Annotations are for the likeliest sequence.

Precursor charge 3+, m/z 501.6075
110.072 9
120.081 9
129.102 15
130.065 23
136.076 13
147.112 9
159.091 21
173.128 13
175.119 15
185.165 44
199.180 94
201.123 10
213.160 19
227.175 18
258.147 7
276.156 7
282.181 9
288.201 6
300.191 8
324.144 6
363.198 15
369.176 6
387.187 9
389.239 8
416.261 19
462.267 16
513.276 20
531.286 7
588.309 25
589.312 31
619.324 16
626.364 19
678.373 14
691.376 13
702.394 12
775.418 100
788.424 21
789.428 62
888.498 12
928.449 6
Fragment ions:
m/z 159.091: imm(W)
m/z 175.119: y1
m/z 363.198: y3
m/z 462.267: y4
m/z 513.276: b4
m/z 626.364: b5
m/z 691.376: y6
Assignment: IRNEIWTQVSTR
Estimated confidence: 0.99
Alternative assignments: none close
Molecular formula: C65H107N21O20
Monoisotopic mass: 1501.8001 Da
Matched intensity: 15%
Cleavages seen: 6 of 11
Protein: Collagen alpha-5(VI) chain (Col6a5, A6H584)
Residues: 445-456
Further peaks fit a co-eluting peptide: VLSIGDGIAR (2+, m/z 500.79): b2 213.160, b3 300.191, y4 416.261, y5 531.286, y6 588.309, y8 788.424

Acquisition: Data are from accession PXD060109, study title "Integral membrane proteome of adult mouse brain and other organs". In terms of species, the sample is from Mus musculus. Label-free quantitative proteomics of integral membrane fractions from brain and other organs of adult wild-type mice, used to compare the abundance of calcium transport systems (PMCA, NCX, SERCA) across tissues. There is one run per tissue. Protein digestion was performed with trypsin.